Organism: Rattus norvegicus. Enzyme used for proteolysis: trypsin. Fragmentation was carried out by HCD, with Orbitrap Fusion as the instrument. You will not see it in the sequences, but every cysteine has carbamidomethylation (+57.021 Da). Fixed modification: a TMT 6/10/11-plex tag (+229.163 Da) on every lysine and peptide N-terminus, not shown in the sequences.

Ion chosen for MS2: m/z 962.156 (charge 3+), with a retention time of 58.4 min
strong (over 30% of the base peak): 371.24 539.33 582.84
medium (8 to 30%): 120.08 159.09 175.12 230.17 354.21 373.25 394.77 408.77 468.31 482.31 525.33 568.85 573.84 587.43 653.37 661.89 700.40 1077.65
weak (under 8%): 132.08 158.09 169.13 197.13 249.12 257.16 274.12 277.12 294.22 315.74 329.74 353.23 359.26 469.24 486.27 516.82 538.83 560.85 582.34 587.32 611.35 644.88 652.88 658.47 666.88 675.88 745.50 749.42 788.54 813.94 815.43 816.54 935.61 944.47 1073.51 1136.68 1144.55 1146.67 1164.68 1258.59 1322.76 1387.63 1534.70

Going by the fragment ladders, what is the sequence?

The neutral mass calculated from the precursor m/z 962.156 and charge 3+ is 2883.446 Da.

y series, read from the C-terminus, beginning at water plus a proton (19.018):
y1 175.12: +156.10 = R
y3 371.24: +196.12 = a gap, perhaps P + V
y4 486.27: +115.03 = D
y5 587.32: +101.05 = T
y6 700.40: +113.08 = L/I
y7 815.43: +115.03 = D
y8 944.47: +129.04 = E
y9 1073.51: +129.04 = E
y10 1144.55: +71.04 = A
y11 1258.59: +114.04 = N
y12 1387.63: +129.04 = E
y13 1534.70: +147.07 = F
Delta mass, final y ion to intact peptide (MH+): 1349.75 = an unread stretch

b ladder from the N-terminus, baseline proton = 1.007:
b1 587.43: +586.42 = K(+229.16) with the terminal +229.16
b2 658.47: +71.04 = A
b3 745.50: +87.03 = S
b4 816.54: +71.04 = A
b6 1077.65: +261.11 = a gap, perhaps F + N
b7 1164.68: +87.03 = S

Between the cleavages of b 1164.68 and y 1534.70, by the precursor mass: 186.08 = W

Reading, N- to C-terminus: KASA<261.11>SWFENAEEDLTD<196.12>R (unresolved stretches are given as masses). Any L could be I.

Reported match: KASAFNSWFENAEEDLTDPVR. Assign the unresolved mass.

261.11 Da is FN, whose residues add up to 261.111.
196.12 Da is PV, whose residues add up to 196.121.
Whole peptide: calculated 2883.444 Da, measured 2883.446.

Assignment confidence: near certain
Annotated peaks: 371.24 (y3), 539.33 (b6++), 582.84 (b7++), 175.12 (y1), 159.09 (imm W), 482.31 (b5++), 573.84 (b7-H2O++), 408.77 (b4++), 354.21 (y3-NH3), 700.40 (y6), 373.25 (b3++), 1077.65 (b6), 120.08 (imm F), 230.17 (tag ion), 587.43 (b1), 1164.68 (b7), 169.13 (internal PV-CO), 675.88 (b8++), 816.54 (b4), 745.50 (b3), 815.43 (y7), 944.47 (y8), 1073.51 (y9), 1136.68 (a7), 788.54 (a4), 1144.55 (y10), 353.23 (y3-H2O), 197.13 (internal PV), 1258.59 (y11), 658.47 (b2), 158.09 (y1-NH3), 257.16 (y2-NH3), 666.88 (b8-H2O++), 813.94 (b10++), 294.22 (b1++), 277.12 (internal FE), 1387.63 (y12), 1146.67 (b7-H2O), 329.74 (b2++), 249.12 (internal FE-CO), 1534.70 (y13), 469.24 (y4-NH3), 749.42 (b9++), 587.32 (y5), 274.12 (internal SW), 486.27 (y4)